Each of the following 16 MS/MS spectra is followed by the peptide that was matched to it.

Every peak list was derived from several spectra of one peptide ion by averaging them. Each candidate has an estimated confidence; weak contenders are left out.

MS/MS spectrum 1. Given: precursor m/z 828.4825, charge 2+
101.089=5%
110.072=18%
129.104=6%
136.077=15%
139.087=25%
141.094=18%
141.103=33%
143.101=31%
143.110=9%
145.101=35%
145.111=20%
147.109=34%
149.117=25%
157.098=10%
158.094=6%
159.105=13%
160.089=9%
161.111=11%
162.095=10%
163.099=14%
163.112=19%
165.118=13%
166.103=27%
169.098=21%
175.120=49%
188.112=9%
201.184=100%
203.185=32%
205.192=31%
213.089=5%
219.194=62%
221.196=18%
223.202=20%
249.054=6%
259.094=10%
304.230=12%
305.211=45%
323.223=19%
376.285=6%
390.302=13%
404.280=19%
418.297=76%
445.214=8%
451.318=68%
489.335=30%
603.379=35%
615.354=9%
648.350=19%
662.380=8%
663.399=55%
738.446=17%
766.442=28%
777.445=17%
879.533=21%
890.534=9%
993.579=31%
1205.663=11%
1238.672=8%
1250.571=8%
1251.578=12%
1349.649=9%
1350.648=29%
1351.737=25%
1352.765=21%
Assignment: (itraq8)-LANYLNPDK(itraq8) [0.99]
Mods: an iTRAQ 8-plex tag on the N-terminus and an iTRAQ 8-plex tag on K9; Formula: C61[13C]14H122N18[15N]2O21; Stretches of unproven order: P7-D8
Interpreted peaks:
b1: 418.297
y1: 451.318
y3: 663.399
whole tag: 305.211
b3: 603.379
b6: 993.579
b2: 489.335
b4: 766.442
b5: 879.533
y4: 777.445
a4: 738.446
immonium Y: 136.077
a1: 390.302
b8: 1205.663
y5: 890.534
y8: 1238.672

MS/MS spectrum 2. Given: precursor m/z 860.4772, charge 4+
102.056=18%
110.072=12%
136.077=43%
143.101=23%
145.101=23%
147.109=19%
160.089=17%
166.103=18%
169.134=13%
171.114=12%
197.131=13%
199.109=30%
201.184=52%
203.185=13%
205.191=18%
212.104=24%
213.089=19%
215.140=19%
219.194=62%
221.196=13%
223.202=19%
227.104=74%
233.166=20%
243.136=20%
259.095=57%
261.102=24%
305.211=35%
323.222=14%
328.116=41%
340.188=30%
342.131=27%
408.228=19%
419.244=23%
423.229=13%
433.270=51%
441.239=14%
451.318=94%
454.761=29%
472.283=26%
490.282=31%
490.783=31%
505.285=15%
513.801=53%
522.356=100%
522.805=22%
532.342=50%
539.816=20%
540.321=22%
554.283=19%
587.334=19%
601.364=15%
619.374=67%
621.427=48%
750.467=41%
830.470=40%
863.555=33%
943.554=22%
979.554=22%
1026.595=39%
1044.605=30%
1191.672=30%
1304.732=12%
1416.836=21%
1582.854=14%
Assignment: (itraq8)-QVSPNLTFIYDPEITPDDLLLEVAK(itraq8) [0.99]
Mods: an iTRAQ 8-plex tag on the N-terminus and an iTRAQ 8-plex tag on K25; Formula: C144[13C]14H252N34[15N]2O48; Stretches of unproven order: P4-N5, I9-D11, P12-T15, P16-L20
Interpreted peaks:
y2: 522.356
y1: 451.318
b3: 619.374
b1: 433.270
b2: 532.342
y3: 621.427
immonium Y: 136.077
internal-PDD: 328.116
y4: 750.467
b5: 830.470
b7-H2O: 1026.595
whole tag: 305.211
y5: 863.555
b7: 1044.605
b8: 1191.672
internal-PEI: 340.188
internal-DPE: 342.131
b6: 943.554
y10: 1416.836
internal-PDDLL: 554.283
immonium E: 102.056
b3-H2O: 601.364
internal-PEIT: 441.239
b11: 1582.854

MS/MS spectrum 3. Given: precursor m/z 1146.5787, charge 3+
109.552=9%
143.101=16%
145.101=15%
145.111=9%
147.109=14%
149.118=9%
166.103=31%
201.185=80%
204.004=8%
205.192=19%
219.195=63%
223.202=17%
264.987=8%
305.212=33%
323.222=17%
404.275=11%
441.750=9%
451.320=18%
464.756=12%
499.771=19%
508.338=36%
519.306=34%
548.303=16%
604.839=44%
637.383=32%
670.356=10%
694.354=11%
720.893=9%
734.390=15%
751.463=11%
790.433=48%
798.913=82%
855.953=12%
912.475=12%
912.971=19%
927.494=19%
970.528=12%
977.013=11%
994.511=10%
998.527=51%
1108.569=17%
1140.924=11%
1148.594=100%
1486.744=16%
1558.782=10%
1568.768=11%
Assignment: (itraq8)-VDRDHAPLMQEINQTGGYNDEIEGK(itraq8) [0.99]
Mods: an iTRAQ 8-plex tag on the N-terminus and an iTRAQ 8-plex tag on K25; Formula: C132[13C]14H233N41[15N]2O50S; Stretches of unproven order: R3-D4, I12-N13, T15-Y18, N19-I22
Interpreted peaks:
b11^2+: 798.913
b6: 998.527
b4: 790.433
b8^2+: 604.839
y2: 508.338
b2: 519.306
whole tag: 305.212
y3: 637.383
y14-NH3^2+: 912.971
b5: 927.494
b6^2+: 499.771
y1: 451.320
y7: 1108.569
b7^2+: 548.303
y11: 1486.744
b10^2+: 734.390
a6: 970.528
b13^2+: 912.475
b1: 404.275
prec-NH3^3+: 1140.924
b9^2+: 670.356

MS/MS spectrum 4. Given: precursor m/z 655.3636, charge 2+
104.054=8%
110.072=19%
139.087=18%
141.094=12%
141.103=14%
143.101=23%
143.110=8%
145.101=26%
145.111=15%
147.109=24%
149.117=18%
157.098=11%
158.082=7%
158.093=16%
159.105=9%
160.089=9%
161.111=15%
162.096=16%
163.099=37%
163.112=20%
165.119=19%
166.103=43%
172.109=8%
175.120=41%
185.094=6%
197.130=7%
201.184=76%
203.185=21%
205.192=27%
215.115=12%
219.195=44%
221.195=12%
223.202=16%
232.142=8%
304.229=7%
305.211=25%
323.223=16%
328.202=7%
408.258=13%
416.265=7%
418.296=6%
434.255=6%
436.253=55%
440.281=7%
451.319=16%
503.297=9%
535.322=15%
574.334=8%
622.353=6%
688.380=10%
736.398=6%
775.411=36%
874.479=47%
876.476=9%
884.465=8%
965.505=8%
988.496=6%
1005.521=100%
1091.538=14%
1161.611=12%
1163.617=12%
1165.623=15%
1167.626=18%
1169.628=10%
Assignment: (itraq8)-MVSNASALGR [0.99]
Mods: an iTRAQ 8-plex tag on the N-terminus; Formula: C47[13C]7H96N17[15N]O17S; Stretches of unproven order: none
Interpreted peaks:
b1: 436.253
y9: 874.479
y1: 175.120
y8: 775.411
whole tag: 305.211
y1-NH3: 158.093
b2: 535.322
a1: 408.258
y2-NH3: 215.115
y7: 688.380
y5: 503.297
y2: 232.142
immonium M: 104.054
y6: 574.334
b7: 965.505
y4: 416.265
y3-NH3: 328.202
b4: 736.398
b3: 622.353

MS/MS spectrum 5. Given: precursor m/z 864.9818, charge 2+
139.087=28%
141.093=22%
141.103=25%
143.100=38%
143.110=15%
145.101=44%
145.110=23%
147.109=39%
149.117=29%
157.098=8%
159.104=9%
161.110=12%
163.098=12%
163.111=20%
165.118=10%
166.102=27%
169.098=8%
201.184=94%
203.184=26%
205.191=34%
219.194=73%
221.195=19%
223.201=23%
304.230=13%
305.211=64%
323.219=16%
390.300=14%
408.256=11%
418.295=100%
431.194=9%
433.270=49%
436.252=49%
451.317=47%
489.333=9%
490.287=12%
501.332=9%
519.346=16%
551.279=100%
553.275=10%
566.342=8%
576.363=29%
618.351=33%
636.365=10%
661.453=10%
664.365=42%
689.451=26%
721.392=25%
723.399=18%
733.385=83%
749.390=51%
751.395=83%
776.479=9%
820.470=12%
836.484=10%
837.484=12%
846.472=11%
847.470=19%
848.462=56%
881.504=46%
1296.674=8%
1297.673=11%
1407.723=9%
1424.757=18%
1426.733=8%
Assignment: (itraq8)-QGQMVPAFDK(itraq8) [0.99]
Mods: an iTRAQ 8-plex tag on the N-terminus and an iTRAQ 8-plex tag on K10; Formula: C63[13C]14H125N19[15N]2O21S; Stretches of unproven order: P6-F8
Interpreted peaks:
whole tag: 305.211
b5: 848.462
b4: 749.390
b1: 433.270
y1: 451.317
y5: 881.504
b3: 618.351
a4: 721.392
b2: 490.287
a5: 820.470
y9 isotope: 1297.673
y9: 1296.674
y2: 566.342

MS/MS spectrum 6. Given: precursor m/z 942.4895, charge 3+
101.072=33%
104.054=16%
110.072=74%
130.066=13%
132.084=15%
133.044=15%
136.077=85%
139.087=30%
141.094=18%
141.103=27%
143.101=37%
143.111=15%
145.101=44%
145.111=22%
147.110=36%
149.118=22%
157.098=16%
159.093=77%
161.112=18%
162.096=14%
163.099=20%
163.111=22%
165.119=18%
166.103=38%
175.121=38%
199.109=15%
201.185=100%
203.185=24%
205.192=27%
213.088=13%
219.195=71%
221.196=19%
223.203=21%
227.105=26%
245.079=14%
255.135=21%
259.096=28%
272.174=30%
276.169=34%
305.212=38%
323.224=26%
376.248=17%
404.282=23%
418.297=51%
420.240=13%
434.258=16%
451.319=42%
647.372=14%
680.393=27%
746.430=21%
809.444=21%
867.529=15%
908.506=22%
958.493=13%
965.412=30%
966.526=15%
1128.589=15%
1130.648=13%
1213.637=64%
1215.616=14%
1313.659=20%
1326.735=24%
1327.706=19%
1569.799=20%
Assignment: (itraq8)-LFDEVGYQGWIGC(cam)EYK(itraq8)PR [0.99]
Mods: an iTRAQ 8-plex tag on the N-terminus, carbamidomethylation on C13 and an iTRAQ 8-plex tag on K16; Formula: C116[13C]14H193N31[15N]2O35S; Stretches of unproven order: F2-D3, G6-Y7, G12-E14, Y15-K16
Interpreted peaks:
immonium Y: 136.077
immonium W: 159.093
y7: 1213.637
b1: 418.297
whole tag: 305.212
y1: 175.121
immonium Q: 101.072
y2: 272.174
b3: 680.393
y8: 1326.735
b5: 908.506
b4: 809.444
b9: 1313.659
y10: 1569.799
y4^2+: 434.258
immonium C(cam): 133.044
y4: 867.529
b7: 1128.589

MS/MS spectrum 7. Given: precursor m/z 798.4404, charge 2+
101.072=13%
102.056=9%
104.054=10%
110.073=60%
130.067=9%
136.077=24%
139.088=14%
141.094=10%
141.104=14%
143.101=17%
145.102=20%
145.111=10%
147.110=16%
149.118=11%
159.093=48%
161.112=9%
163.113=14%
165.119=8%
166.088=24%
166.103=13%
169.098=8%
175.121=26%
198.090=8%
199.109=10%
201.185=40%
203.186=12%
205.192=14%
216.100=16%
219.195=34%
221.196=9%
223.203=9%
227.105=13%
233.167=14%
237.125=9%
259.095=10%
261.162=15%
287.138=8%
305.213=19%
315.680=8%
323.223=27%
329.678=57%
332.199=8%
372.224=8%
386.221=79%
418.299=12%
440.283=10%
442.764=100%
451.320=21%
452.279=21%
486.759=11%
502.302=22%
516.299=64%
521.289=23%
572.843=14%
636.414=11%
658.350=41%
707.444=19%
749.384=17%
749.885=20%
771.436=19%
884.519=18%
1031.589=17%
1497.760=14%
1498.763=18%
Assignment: (itraq8)-TDHILFIASGAF [0.99]
Mods: an iTRAQ 8-plex tag on the N-terminus; Formula: C68[13C]7H114N17[15N]O20; Stretches of unproven order: T1-D2, A8-G10
Interpreted peaks:
b6^2+: 516.299
immonium H: 110.073
b3: 658.350
y1: 166.088
b2: 521.289
b4: 771.436
whole tag: 305.213
b5: 884.519
b6: 1031.589
internal-ASG: 216.100
b7^2+: 572.843
y2: 237.125
internal-FIA: 332.199
internal-ASGA: 287.138
internal-ASG-H2O: 198.090

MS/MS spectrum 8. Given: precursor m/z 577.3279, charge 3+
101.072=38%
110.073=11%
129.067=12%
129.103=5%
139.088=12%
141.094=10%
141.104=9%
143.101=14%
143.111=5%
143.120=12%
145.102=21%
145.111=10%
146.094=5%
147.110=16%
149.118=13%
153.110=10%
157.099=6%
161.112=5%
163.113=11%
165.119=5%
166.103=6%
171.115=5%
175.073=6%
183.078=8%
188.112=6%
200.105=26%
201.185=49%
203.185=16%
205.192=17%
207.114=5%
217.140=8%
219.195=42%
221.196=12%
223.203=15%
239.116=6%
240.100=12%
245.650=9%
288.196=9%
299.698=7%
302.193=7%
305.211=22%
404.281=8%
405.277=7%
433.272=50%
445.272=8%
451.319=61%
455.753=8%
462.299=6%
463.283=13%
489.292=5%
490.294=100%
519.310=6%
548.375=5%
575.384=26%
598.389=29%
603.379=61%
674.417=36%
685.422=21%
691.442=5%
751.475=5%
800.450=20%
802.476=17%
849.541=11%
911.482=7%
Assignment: (itraq8)-QGIAQQN(deam)SFK(itraq8) [0.99]
Mods: an iTRAQ 8-plex tag on the N-terminus, deamidation on N7 and an iTRAQ 8-plex tag on K10; Formula: C62[13C]14H124N20[15N]2O23; Stretches of unproven order: none
Interpreted peaks:
b2: 490.294
b3: 603.379
y1: 451.319
b1: 433.272
immonium Q: 101.072
b4: 674.417
y2: 598.389
internal-AQ: 200.105
a3: 575.384
whole tag: 305.211
y3: 685.422
y4: 800.450
b5: 802.476
internal-GI-CO: 143.120
y5-H2O^2+: 455.753
y5-NH3: 911.482
a1: 405.277
y2^2+: 299.698
a2: 462.299
internal-GI: 171.115

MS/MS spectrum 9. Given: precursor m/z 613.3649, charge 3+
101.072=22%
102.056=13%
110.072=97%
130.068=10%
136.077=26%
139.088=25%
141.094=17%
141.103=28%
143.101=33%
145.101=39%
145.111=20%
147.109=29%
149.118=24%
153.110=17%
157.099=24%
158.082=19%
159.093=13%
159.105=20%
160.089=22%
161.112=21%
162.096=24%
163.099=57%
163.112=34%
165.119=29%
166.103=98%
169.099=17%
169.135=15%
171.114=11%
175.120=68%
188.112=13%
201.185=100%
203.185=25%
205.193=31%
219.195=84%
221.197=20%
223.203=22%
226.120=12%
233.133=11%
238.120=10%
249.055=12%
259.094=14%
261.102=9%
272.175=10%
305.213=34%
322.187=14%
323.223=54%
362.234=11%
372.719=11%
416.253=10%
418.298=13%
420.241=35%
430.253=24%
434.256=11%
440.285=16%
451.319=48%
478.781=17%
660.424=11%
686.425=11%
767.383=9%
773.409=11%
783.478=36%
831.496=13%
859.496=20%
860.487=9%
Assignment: (itraq8)-RETPAPVPTLSPLR [0.90]
Mods: an iTRAQ 8-plex tag on the N-terminus; Formula: C75[13C]7H140N23[15N]O23; Stretches of unproven order: R1-A5, T9-L13
Interpreted peaks:
y1: 175.120
y7: 783.478
whole tag: 305.213
b5^2+: 430.253
b5: 859.496
b6^2+: 478.781
immonium E: 102.056
a5: 831.496
y6: 686.425
b5 isotope: 860.487

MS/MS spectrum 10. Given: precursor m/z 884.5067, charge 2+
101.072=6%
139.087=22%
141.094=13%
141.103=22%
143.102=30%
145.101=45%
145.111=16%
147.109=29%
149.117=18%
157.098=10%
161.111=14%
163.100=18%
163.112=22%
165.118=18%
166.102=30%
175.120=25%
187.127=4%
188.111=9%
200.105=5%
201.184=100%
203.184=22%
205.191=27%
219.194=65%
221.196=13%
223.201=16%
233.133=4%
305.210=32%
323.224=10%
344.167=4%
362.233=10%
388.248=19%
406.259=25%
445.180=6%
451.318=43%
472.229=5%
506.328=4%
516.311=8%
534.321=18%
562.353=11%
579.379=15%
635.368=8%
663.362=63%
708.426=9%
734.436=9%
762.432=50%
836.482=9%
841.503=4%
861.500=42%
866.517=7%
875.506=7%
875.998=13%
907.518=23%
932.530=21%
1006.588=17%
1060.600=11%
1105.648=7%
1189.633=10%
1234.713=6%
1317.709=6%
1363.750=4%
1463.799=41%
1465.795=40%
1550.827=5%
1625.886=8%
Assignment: (itraq8)-TQEVVAQEQK(itraq8) [0.99]
Mods: an iTRAQ 8-plex tag on the N-terminus and an iTRAQ 8-plex tag on K10; Formula: C62[13C]14H130N20[15N]2O25; Stretches of unproven order: none
Interpreted peaks:
b3: 663.362
b4: 762.432
y1: 451.318
b5: 861.500
whole tag: 305.210
b1: 406.259
y5: 907.518
b6: 932.530
b2: 534.321
y6: 1006.588
y2: 579.379
prec-NH3^2+: 875.998
y2-NH3: 562.353
b7: 1060.600
b8: 1189.633
a4: 734.436
y4: 836.482
y3: 708.426
b2-H2O: 516.311
a3: 635.368
y7: 1105.648
prec-H2O^2+: 875.506
b9: 1317.709
immonium Q: 101.072
y8: 1234.713
a2: 506.328

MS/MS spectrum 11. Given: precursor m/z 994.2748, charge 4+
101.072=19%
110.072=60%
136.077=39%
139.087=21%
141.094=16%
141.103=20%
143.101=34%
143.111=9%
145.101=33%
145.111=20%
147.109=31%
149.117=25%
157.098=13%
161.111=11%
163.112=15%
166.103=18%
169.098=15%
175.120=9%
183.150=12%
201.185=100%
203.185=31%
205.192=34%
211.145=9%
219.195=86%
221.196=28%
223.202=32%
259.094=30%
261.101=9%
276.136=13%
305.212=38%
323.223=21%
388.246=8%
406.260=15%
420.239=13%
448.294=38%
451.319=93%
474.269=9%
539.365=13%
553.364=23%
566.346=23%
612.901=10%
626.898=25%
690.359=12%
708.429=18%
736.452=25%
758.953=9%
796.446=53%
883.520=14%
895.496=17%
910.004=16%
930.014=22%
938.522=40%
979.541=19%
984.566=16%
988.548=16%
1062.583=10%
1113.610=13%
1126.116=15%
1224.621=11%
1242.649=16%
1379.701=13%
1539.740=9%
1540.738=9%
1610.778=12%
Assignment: (itraq8)-TGK(itraq8)PIFYTSADSVFQIAC(cam)HEETFGLDK(itraq8) [0.99]
Mods: an iTRAQ 8-plex tag on the N-terminus, an iTRAQ 8-plex tag on K3, carbamidomethylation on C18 and an iTRAQ 8-plex tag on K27; Formula: C159[13C]21H277N42[15N]3O53S; Stretches of unproven order: G2-K3, P4-I5, S9-D11, S12-V13, F14-Q15, G24-L25
Interpreted peaks:
y1: 451.319
immonium H: 110.072
immonium Y: 136.077
b3^2+: 448.294
whole tag: 305.212
b6^2+: 626.898
y4: 736.452
b5^2+: 553.364
y2: 566.346
b12-H2O^2+: 930.014
b13-H2O^2+: 979.541
immonium Q: 101.072
b7^2+: 708.429
b11^2+: 895.496
b13^2+: 988.548
y8: 1242.649
y6: 984.566
b1: 406.260
b15^2+: 1126.116
y5: 883.520
y7: 1113.610
y9: 1379.701
y11: 1610.778
y9^2+: 690.359
y10 isotope: 1540.738
b8^2+: 758.953
y10: 1539.740

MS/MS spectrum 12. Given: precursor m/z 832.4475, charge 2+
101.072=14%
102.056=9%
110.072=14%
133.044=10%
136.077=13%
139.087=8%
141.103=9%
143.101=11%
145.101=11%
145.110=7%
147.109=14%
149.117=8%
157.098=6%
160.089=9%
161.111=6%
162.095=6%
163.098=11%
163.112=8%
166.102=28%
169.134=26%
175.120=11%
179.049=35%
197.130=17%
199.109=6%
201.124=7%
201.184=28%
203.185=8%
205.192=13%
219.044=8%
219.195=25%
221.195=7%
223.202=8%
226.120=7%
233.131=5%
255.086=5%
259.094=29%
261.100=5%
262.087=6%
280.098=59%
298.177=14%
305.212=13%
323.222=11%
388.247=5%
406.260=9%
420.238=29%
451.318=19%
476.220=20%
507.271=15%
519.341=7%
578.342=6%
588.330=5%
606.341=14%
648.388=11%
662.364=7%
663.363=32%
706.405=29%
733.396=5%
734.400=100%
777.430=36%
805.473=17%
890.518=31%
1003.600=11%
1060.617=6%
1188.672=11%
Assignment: (itraq8)-TLEEIIGQPVTC(cam) [0.99]
Mods: an iTRAQ 8-plex tag on the N-terminus and carbamidomethylation on C12; Formula: C65[13C]7H122N17[15N]O24S; Stretches of unproven order: P9-V10
Interpreted peaks:
y2: 280.098
b4: 777.430
y1: 179.049
b5: 890.518
y4: 476.220
immonium Q: 101.072
internal-PVT: 298.177
whole tag: 305.212
b8: 1188.672
b3: 648.388
b6: 1003.600
immonium C(cam): 133.044
b1: 406.260
immonium E: 102.056
b2: 519.341
b7: 1060.617
y2-H2O: 262.087

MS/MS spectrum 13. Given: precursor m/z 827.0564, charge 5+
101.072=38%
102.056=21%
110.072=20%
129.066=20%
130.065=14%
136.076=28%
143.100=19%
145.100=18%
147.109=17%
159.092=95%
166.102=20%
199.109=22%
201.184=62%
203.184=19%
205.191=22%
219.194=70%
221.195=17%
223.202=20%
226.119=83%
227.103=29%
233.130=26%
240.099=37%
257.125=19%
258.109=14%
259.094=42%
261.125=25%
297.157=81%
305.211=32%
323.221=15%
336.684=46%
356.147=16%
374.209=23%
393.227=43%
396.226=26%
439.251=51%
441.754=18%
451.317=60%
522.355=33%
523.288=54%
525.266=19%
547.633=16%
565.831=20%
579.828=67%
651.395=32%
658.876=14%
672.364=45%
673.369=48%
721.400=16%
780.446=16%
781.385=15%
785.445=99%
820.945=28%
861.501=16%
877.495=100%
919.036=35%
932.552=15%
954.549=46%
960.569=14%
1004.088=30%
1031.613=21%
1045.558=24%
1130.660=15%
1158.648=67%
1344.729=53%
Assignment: (itraq8)-THEIPYIWPQAVEQQVAGLK(itraq8)EEVPEEAK(itraq8) [0.99]
Mods: an iTRAQ 8-plex tag on the N-terminus, an iTRAQ 8-plex tag on K20 and an iTRAQ 8-plex tag on K28; Formula: C167[13C]21H296N45[15N]3O55; Stretches of unproven order: T1-E3, Q10-A11, V12-Q15, G18-V23
Interpreted peaks:
y5: 877.495
b4: 785.445
immonium W: 159.092
internal-PQ: 226.119
internal-PQA: 297.157
b7^2+: 579.828
b7: 1158.648
y1: 451.317
b6^2+: 523.288
b8: 1344.729
y5^2+: 439.251
b3^2+: 336.684
y12^2+: 954.549
b3: 672.364
b4^2+: 393.227
internal-EE: 259.094
immonium Q: 101.072
internal-EQ-H2O: 240.099
y11^2+: 919.036
y2: 522.355
y3: 651.395
whole tag: 305.211
y13^2+: 1004.088
internal-PE: 227.103
b11^2+: 820.945
immonium Y: 136.076
internal-PY-CO: 233.130
internal-PQAV: 396.226
internal-PY: 261.125
b6: 1045.558
internal-IPY: 374.209
internal-PE-CO: 199.109
immonium E: 102.056
immonium H: 110.072
internal-AG: 129.066
internal-QQ: 257.125
internal-PQAVE: 525.266
b5^2+: 441.754
internal-PEE: 356.147
y4: 780.446
b9^2+: 721.400
a7: 1130.660
internal-EQ: 258.109

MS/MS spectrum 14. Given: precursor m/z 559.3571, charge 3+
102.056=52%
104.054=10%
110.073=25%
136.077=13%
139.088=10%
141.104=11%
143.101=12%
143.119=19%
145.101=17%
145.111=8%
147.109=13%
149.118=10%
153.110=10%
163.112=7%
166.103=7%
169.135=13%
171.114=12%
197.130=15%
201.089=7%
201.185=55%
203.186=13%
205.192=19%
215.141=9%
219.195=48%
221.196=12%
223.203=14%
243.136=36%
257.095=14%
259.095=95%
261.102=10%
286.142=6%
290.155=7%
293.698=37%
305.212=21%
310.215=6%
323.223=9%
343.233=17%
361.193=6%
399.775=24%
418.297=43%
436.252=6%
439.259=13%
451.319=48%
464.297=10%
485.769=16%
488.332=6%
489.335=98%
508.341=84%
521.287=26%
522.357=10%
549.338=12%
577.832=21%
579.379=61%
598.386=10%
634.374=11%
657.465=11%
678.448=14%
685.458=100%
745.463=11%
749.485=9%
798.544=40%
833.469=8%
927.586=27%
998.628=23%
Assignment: (itraq8)-LAPVLEAVAGK(itraq8) [0.99]
Mods: an iTRAQ 8-plex tag on the N-terminus and an iTRAQ 8-plex tag on K11; Formula: C63[13C]14H134N18[15N]2O20; Stretches of unproven order: P3-V4
Interpreted peaks:
b4: 685.458
b2: 489.335
y2: 508.341
y3: 579.379
immonium E: 102.056
y1: 451.319
b1: 418.297
b5: 798.544
b6: 927.586
b7: 998.628
whole tag: 305.212
y4: 678.448
internal-PVLE: 439.259
a4: 657.465
y5: 749.485
internal-PVL: 310.215

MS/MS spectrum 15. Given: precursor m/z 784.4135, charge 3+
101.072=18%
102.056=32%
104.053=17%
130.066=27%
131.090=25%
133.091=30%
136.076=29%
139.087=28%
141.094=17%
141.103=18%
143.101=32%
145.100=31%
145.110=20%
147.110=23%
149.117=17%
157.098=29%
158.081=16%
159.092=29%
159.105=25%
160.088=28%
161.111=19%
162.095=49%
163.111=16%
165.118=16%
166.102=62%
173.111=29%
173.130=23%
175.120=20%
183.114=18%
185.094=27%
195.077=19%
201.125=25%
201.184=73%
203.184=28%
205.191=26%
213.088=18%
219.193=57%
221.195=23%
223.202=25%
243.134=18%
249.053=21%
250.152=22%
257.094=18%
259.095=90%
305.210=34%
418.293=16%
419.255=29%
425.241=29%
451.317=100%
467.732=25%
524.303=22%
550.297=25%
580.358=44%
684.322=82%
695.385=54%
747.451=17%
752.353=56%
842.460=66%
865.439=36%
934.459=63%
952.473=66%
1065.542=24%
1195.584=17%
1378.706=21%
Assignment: (itraq8)-NMSDLSLETTLFN(deam)EK(itraq8) [0.99]
Mods: an iTRAQ 8-plex tag on the N-terminus, deamidation on N13 and an iTRAQ 8-plex tag on K15; Formula: C88[13C]14H167N23[15N]2O35S; Stretches of unproven order: S3-D4, E8-L11
Interpreted peaks:
y1: 451.317
b6: 952.473
y4: 842.460
b6-H2O: 934.459
b4: 752.353
y3: 695.385
y2: 580.358
b5: 865.439
whole tag: 305.210
immonium E: 102.056
b1: 419.255
b2: 550.297
b7: 1065.542
immonium M: 104.053

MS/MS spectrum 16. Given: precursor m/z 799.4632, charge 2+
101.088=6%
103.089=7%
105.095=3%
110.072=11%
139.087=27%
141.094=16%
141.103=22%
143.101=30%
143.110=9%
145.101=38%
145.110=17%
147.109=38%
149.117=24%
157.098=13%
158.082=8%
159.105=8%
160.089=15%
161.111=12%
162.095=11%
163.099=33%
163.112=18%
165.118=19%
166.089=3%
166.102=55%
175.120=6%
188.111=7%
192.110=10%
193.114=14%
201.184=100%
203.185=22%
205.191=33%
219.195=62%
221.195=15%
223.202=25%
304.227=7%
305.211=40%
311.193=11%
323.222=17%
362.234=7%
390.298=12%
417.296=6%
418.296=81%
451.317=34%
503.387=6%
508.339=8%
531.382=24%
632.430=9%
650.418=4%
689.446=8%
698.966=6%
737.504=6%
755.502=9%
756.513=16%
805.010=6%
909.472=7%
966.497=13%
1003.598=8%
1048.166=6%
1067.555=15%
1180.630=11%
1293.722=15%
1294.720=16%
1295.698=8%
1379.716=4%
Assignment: (itraq8)-LITGPSGC(cam)GK(itraq8) [0.99]
Mods: an iTRAQ 8-plex tag on the N-terminus, carbamidomethylation on C8 and an iTRAQ 8-plex tag on K10; Formula: C55[13C]14H120N18[15N]2O20S; Stretches of unproven order: P5-C8
Interpreted peaks:
b1: 418.296
whole tag: 305.211
y1: 451.317
b2: 531.382
y8: 1067.555
y7: 966.497
a1: 390.298
y9: 1180.630
b3: 632.430
y2: 508.339
b4: 689.446
y6: 909.472
a2: 503.387

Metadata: The sample is from Escherichia coli. Peptide fragmentation: HCD.